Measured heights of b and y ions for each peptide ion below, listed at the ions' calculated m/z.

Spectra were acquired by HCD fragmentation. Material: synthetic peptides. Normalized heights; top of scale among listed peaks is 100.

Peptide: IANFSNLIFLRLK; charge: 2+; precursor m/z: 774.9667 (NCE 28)
m/z = 147.113 | rel = 17.6 | annotation = y1,
m/z = 185.128 | rel = 33.4 | annotation = b2,
m/z = 260.197 | rel = 13.7 | annotation = y2,
m/z = 299.171 | rel = 61.2 | annotation = b3,
m/z = 416.298 | rel = 33.3 | annotation = y3,
m/z = 446.240 | rel = 16.7 | annotation = b4,
m/z = 529.382 | rel = 25.6 | annotation = y4,
m/z = 552.350 | rel = 10.9 | annotation = y9++,
m/z = 625.885 | rel = 17.8 | annotation = y10++,
m/z = 645.372 | rel = 14.7 | annotation = b11++,
m/z = 647.315 | rel = 16.7 | annotation = b6,
m/z = 676.450 | rel = 100.0 | annotation = y5,
m/z = 682.906 | rel = 91.6 | annotation = y11++,
m/z = 701.914 | rel = 13.3 | annotation = b12++,
m/z = 718.425 | rel = 54.5 | annotation = y12++,
m/z = 760.399 | rel = 19.9 | annotation = b7,
m/z = 789.535 | rel = 99.2 | annotation = y6,
m/z = 873.483 | rel = 12.7 | annotation = b8,
m/z = 902.619 | rel = 24.8 | annotation = y7,
m/z = 1016.661 | rel = 49.0 | annotation = y8,
m/z = 1103.693 | rel = 92.0 | annotation = y9,
m/z = 1133.635 | rel = 10.6 | annotation = b10,
m/z = 1250.762 | rel = 29.4 | annotation = y10,
m/z = 1289.736 | rel = 15.4 | annotation = b11,
m/z = 1364.805 | rel = 26.6 | annotation = y11,
m/z = 1402.821 | rel = 12.8 | annotation = b12

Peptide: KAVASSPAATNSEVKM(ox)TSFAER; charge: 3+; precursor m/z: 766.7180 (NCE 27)
m/z = 175.119 | rel = 26.4 | annotation = y1,
m/z = 200.139 | rel = 20.1 | annotation = b2,
m/z = 299.208 | rel = 21.4 | annotation = b3,
m/z = 370.245 | rel = 22.4 | annotation = b4,
m/z = 375.199 | rel = 6.5 | annotation = y3,
m/z = 457.277 | rel = 11.7 | annotation = b5,
m/z = 493.242 | rel = 15.9 | annotation = y8++,
m/z = 542.776 | rel = 15.3 | annotation = y9++,
m/z = 543.283 | rel = 11.1 | annotation = b12++,
m/z = 544.309 | rel = 18.4 | annotation = b6,
m/z = 607.804 | rel = 3.7 | annotation = b13++,
m/z = 609.299 | rel = 12.5 | annotation = y5,
m/z = 650.814 | rel = 4.8 | annotation = y11++,
m/z = 707.835 | rel = 5.4 | annotation = y12++,
m/z = 710.347 | rel = 15.4 | annotation = y6,
m/z = 712.399 | rel = 9.2 | annotation = b8,
m/z = 758.359 | rel = 18.2 | annotation = y13++,
m/z = 783.436 | rel = 9.4 | annotation = b9,
m/z = 793.878 | rel = 10.4 | annotation = y14++,
m/z = 857.382 | rel = 29.0 | annotation = y7,
m/z = 877.923 | rel = 100.0 | annotation = y16++,
m/z = 884.484 | rel = 6.1 | annotation = b10,
m/z = 921.439 | rel = 35.6 | annotation = y17++,
m/z = 964.955 | rel = 57.9 | annotation = y18++,
m/z = 985.477 | rel = 18.6 | annotation = y8,
m/z = 1000.473 | rel = 59.5 | annotation = y19++,
m/z = 1050.007 | rel = 47.0 | annotation = y20++,
m/z = 1084.546 | rel = 8.3 | annotation = y9,
m/z = 1085.526 | rel = 40.5 | annotation = y21++,
m/z = 1214.601 | rel = 9.2 | annotation = b13,
m/z = 1313.670 | rel = 5.4 | annotation = b14

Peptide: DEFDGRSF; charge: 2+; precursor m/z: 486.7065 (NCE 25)
m/z = 166.086 | rel = 13.2 | annotation = y1,
m/z = 245.077 | rel = 58.6 | annotation = b2,
m/z = 253.118 | rel = 7.9 | annotation = y2,
m/z = 364.672 | rel = 16.1 | annotation = y6++,
m/z = 392.145 | rel = 3.3 | annotation = b3,
m/z = 409.219 | rel = 2.0 | annotation = y3,
m/z = 466.241 | rel = 28.5 | annotation = y4,
m/z = 507.172 | rel = 1.6 | annotation = b4,
m/z = 581.268 | rel = 54.1 | annotation = y5,
m/z = 720.295 | rel = 2.2 | annotation = b6,
m/z = 728.336 | rel = 100.0 | annotation = y6

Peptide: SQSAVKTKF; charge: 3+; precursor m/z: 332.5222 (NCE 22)
m/z = 166.086 | rel = 16.5 | annotation = y1,
m/z = 216.098 | rel = 19.6 | annotation = b2,
m/z = 262.166 | rel = 4.3 | annotation = y4++,
m/z = 294.181 | rel = 2.9 | annotation = y2,
m/z = 311.700 | rel = 7.1 | annotation = y5++,
m/z = 347.218 | rel = 8.6 | annotation = y6++,
m/z = 390.734 | rel = 100.0 | annotation = y7++,
m/z = 395.229 | rel = 10.9 | annotation = y3,
m/z = 454.764 | rel = 15.9 | annotation = y8++,
m/z = 523.324 | rel = 15.9 | annotation = y4,
m/z = 622.392 | rel = 11.1 | annotation = y5,
m/z = 693.429 | rel = 3.6 | annotation = y6

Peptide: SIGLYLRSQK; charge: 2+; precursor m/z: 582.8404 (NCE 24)
m/z = 147.113 | rel = 8.6 | annotation = y1,
m/z = 201.123 | rel = 27.7 | annotation = b2,
m/z = 258.145 | rel = 33.3 | annotation = b3,
m/z = 362.203 | rel = 4.8 | annotation = y3,
m/z = 371.229 | rel = 13.6 | annotation = b4,
m/z = 397.730 | rel = 2.7 | annotation = y6++,
m/z = 454.272 | rel = 8.3 | annotation = y7++,
m/z = 482.782 | rel = 100.0 | annotation = y8++,
m/z = 518.305 | rel = 10.7 | annotation = y4,
m/z = 534.292 | rel = 4.2 | annotation = b5,
m/z = 539.324 | rel = 9.4 | annotation = y9++,
m/z = 631.389 | rel = 25.1 | annotation = y5,
m/z = 794.452 | rel = 57.6 | annotation = y6,
m/z = 803.477 | rel = 5.7 | annotation = b7,
m/z = 890.509 | rel = 2.6 | annotation = b8,
m/z = 907.536 | rel = 9.3 | annotation = y7,
m/z = 964.557 | rel = 95.6 | annotation = y8,
m/z = 1018.568 | rel = 13.9 | annotation = b9

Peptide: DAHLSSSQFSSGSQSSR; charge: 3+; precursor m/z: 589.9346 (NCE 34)
m/z = 175.119 | rel = 52.2 | annotation = y1,
m/z = 187.071 | rel = 5.9 | annotation = b2,
m/z = 239.124 | rel = 1.9 | annotation = y4++,
m/z = 262.151 | rel = 9.9 | annotation = y2,
m/z = 282.640 | rel = 4.0 | annotation = y5++,
m/z = 324.130 | rel = 60.1 | annotation = b3,
m/z = 349.183 | rel = 32.4 | annotation = y3,
m/z = 349.659 | rel = 7.6 | annotation = b7++,
m/z = 354.667 | rel = 6.4 | annotation = y7++,
m/z = 398.183 | rel = 2.3 | annotation = y8++,
m/z = 413.688 | rel = 5.8 | annotation = b8++,
m/z = 437.214 | rel = 40.5 | annotation = b4,
m/z = 477.242 | rel = 24.5 | annotation = y4,
m/z = 487.222 | rel = 4.3 | annotation = b9++,
m/z = 524.246 | rel = 28.5 | annotation = b5,
m/z = 530.738 | rel = 5.1 | annotation = b10++,
m/z = 564.274 | rel = 40.2 | annotation = y5,
m/z = 611.278 | rel = 18.0 | annotation = b6,
m/z = 621.295 | rel = 95.7 | annotation = y6,
m/z = 698.310 | rel = 14.9 | annotation = b7,
m/z = 708.327 | rel = 100.0 | annotation = y7,
m/z = 795.359 | rel = 86.3 | annotation = y8,
m/z = 826.369 | rel = 46.4 | annotation = b8,
m/z = 942.428 | rel = 25.2 | annotation = y9,
m/z = 973.437 | rel = 6.0 | annotation = b9

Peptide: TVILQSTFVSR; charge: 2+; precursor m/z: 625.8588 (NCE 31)
m/z = 175.119 | rel = 15.3 | annotation = y1,
m/z = 201.123 | rel = 93.7 | annotation = b2,
m/z = 262.151 | rel = 9.3 | annotation = y2,
m/z = 314.207 | rel = 44.0 | annotation = b3,
m/z = 361.219 | rel = 3.5 | annotation = y3,
m/z = 427.292 | rel = 4.9 | annotation = b4,
m/z = 469.259 | rel = 8.5 | annotation = y8++,
m/z = 508.288 | rel = 11.4 | annotation = y4,
m/z = 609.336 | rel = 19.4 | annotation = y5,
m/z = 696.367 | rel = 69.2 | annotation = y6,
m/z = 824.426 | rel = 93.3 | annotation = y7,
m/z = 937.510 | rel = 100.0 | annotation = y8,
m/z = 1050.594 | rel = 74.7 | annotation = y9

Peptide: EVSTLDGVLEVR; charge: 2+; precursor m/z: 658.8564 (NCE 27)
m/z = 175.119 | rel = 8.9 | annotation = y1,
m/z = 229.118 | rel = 29.7 | annotation = b2,
m/z = 274.187 | rel = 17.5 | annotation = y2,
m/z = 316.150 | rel = 5.5 | annotation = b3,
m/z = 403.230 | rel = 16.8 | annotation = y3,
m/z = 417.198 | rel = 10.9 | annotation = b4,
m/z = 450.761 | rel = 2.9 | annotation = y8++,
m/z = 501.285 | rel = 1.9 | annotation = y9++,
m/z = 516.314 | rel = 35.4 | annotation = y4,
m/z = 530.282 | rel = 2.7 | annotation = b5,
m/z = 544.801 | rel = 3.2 | annotation = y10++,
m/z = 594.335 | rel = 0.4 | annotation = y11++,
m/z = 615.382 | rel = 7.7 | annotation = y5,
m/z = 645.309 | rel = 2.1 | annotation = b6,
m/z = 672.404 | rel = 55.7 | annotation = y6,
m/z = 702.330 | rel = 0.9 | annotation = b7,
m/z = 787.431 | rel = 100.0 | annotation = y7,
m/z = 801.399 | rel = 2.4 | annotation = b8,
m/z = 900.515 | rel = 35.5 | annotation = y8,
m/z = 914.483 | rel = 0.5 | annotation = b9,
m/z = 1001.563 | rel = 18.8 | annotation = y9,
m/z = 1043.526 | rel = 0.3 | annotation = b10,
m/z = 1088.595 | rel = 59.8 | annotation = y10